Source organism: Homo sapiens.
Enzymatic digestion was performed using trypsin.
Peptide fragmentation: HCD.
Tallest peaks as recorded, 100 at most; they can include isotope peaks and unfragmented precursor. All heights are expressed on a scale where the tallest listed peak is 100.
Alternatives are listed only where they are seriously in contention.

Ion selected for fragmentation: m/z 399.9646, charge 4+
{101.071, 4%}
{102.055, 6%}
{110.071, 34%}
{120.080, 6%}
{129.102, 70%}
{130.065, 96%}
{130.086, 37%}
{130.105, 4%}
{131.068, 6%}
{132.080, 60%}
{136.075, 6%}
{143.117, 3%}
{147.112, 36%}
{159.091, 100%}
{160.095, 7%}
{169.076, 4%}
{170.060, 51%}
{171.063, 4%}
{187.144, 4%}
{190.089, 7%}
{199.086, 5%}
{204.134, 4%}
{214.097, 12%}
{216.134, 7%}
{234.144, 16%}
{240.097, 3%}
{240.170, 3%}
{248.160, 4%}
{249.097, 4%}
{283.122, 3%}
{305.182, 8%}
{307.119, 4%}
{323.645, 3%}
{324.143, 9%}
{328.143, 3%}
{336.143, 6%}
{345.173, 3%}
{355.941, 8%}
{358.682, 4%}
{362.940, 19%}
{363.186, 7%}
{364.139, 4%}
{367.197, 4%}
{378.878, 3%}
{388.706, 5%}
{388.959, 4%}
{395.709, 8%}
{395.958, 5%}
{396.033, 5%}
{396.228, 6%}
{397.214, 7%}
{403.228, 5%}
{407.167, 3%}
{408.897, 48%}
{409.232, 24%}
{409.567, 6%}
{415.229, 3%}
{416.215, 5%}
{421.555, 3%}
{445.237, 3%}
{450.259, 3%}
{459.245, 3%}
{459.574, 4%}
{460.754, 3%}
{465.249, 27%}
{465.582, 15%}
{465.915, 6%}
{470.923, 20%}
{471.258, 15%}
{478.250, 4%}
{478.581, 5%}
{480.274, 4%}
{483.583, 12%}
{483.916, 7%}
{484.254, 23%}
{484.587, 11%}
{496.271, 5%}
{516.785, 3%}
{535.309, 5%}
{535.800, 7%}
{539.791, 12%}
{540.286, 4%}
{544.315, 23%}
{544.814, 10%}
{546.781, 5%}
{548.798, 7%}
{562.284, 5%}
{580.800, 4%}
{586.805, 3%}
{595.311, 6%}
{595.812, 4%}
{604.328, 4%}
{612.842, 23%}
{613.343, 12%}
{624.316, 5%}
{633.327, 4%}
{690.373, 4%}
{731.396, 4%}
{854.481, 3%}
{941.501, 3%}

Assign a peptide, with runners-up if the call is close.
WWHQRIKEQASK
Reliability: 99%

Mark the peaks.
101.071 [immonium Q] | 102.055 [immonium E] | 110.071 [immonium H] | 129.102 [y(1)-H2O] | 130.086 [y(1)-NH3] | 130.105 [y(1)-H2O M+1] | 147.112 [y(1)] | 159.091 [immonium W] | 160.095 [immonium W M+1] | 216.134 [y(2)-H2O] | 234.144 [y(2)] | 305.182 [y(3)] | 345.173 [a(2)] | 395.709 [precursor-NH3⁴⁺] | 395.958 [precursor-NH3⁴⁺ M+1] | 408.897 [y(10)³⁺] | 409.232 [y(10)³⁺ M+1] | 409.567 [y(10)³⁺ M+2] | 415.229 [y(4)-H2O] | 416.215 [y(4)-NH3] | 470.923 [y(11)³⁺] | 471.258 [y(11)³⁺ M+1] | 535.309 [y(9)-H2O²⁺] | 535.800 [y(9)-NH3²⁺] | 544.315 [y(9)²⁺] | 544.814 [y(9)²⁺ M+1] | 562.284 [y(5)] | 604.328 [y(10)-NH3²⁺] | 612.842 [y(10)²⁺] | 613.343 [y(10)²⁺ M+1] | 690.373 [y(6)]